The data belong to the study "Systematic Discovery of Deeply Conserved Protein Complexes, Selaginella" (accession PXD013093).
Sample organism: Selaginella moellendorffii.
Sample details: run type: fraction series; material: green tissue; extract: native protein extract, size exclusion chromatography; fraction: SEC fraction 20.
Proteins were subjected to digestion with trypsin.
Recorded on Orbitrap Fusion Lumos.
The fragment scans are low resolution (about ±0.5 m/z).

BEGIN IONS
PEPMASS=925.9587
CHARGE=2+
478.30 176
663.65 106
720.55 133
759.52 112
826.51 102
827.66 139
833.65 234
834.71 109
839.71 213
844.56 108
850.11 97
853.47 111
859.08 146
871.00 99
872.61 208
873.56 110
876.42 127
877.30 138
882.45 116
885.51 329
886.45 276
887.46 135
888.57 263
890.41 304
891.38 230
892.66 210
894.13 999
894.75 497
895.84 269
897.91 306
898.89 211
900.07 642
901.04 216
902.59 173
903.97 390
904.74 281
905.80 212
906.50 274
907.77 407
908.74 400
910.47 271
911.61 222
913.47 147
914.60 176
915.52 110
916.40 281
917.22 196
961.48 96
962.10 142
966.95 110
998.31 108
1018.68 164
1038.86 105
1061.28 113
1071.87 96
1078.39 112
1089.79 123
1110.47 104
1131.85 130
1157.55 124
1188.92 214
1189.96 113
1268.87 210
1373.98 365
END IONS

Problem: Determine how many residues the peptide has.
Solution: Its length is 17 residues.

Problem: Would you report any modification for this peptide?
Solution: Yes. Modification list: cyclisation to pyroglutamate on the N-terminus and oxidation on M15.

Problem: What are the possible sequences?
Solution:
  (pyro)-QTLQEHLQGAVGQPM(ox)SK (99%)

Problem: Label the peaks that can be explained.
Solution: [(478.30, "y4"), (663.65, "y6"), (890.41, "y9"), (1131.85, "y11"), (1268.87, "y12"), (720.55, "b6"), (961.48, "b8"), (1089.79, "b10"), (1188.92, "b11"), (1373.98, "b13"), (872.61, "y9-H2O"), (833.65, "b7 or y8"), (1018.68, "y10 or b9"), (873.56, "y9-H2O iso1"), (1189.96, "b11 iso1")]

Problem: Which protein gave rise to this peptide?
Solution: Uncharacterized protein AO1-1 (AO1-1, D8S343), residues 553 to 569 (not unique: other genes encoding it, 3).

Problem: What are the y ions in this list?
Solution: y4, y6, y9, y11 and y12.